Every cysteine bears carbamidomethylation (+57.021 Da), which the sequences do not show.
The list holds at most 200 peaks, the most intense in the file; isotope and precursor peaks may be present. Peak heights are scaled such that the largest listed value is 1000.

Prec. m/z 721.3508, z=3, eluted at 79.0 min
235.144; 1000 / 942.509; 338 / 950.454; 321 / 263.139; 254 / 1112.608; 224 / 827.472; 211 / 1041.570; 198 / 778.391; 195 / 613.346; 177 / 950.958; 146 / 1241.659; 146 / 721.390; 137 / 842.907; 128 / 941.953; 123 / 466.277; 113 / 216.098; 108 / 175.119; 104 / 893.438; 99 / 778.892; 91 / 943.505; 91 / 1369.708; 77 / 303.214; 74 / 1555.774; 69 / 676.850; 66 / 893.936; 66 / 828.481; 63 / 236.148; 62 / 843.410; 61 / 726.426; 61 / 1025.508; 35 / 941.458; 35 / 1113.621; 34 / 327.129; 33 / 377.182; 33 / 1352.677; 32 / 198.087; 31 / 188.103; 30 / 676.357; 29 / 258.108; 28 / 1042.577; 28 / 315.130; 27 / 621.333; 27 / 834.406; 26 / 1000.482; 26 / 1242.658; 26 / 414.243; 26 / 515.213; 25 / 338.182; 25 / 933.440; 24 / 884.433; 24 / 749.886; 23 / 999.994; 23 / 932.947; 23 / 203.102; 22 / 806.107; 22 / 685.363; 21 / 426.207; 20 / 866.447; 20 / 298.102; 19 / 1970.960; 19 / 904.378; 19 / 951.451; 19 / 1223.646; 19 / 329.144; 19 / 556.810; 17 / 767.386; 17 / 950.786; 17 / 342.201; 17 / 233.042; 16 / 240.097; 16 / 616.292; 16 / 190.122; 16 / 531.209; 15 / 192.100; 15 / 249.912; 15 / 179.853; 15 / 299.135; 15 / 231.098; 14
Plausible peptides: {"YVNTEGEQEAVDTLFYKR": "99%"}
Mods: none; Calculated monoisotopic mass: 2161.0328 Da; Error: -1.0 ppm; Share of listed intensity explained: 90%; Cleavages seen: 17 of 17; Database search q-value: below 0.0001; Protein match: 3-isopropylmalate dehydrogenase (leuB, P05645)
Annotated peaks:
mz,ion
175.12,y1
303.21,y2
466.28,y3
613.35,y4
726.43,y5
827.47,y6
414.24,y6^2
942.51,y7
1041.57,y8
1112.61,y9
556.81,y9^2
1241.66,y10
621.33,y10^2
1369.71,y11
685.36,y11^2
749.89,y12^2
1555.77,y13
778.39,y13^2
842.91,y14^2
893.44,y15^2
950.45,y16^2
999.99,y17^2
263.14,b2
377.18,b3
1223.65,y10-H2O
1352.68,y11-NH3
676.36,y11-H2O^2
676.85,y11-NH3^2
834.41,y14-NH3^2
884.43,y15-H2O^2
941.46,y16-H2O^2
941.95,y16-NH3^2
904.38,b8-NH3
235.14,a2
188.10,NT-CO internal
198.09,NT-H2O internal
203.10,TE-CO internal
216.10,NT internal
231.10,TE internal
240.10,EQ-H2O internal
258.11,EQ internal
315.13,GEQ internal
329.14,QEA internal
236.15,a2+i
778.89,y13^2+i
828.48,y6+i
843.41,y14^2+i
893.94,y15^2+i
943.51,y7+i
950.96,y16^2+i
951.45,y16^2+2i
1042.58,y8+i
1113.62,y9+i
1242.66,y10+i

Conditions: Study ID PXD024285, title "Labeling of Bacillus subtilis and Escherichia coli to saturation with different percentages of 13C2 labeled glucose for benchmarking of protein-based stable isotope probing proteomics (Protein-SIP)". The study's record names Escherichia coli and Bacillus subtilis subsp. subtilis 6051-HGW. Recorded for this sample: strain: ATCC 6051; material: cells; medium: Bacillus minimal medium with glucose; treatment: glucose-2-13C labeling; dose: 0% 13C2 glucose (natural abundance). For digestion, trypsin was used. Which instrument and fragmentation? Q Exactive Plus and HCD.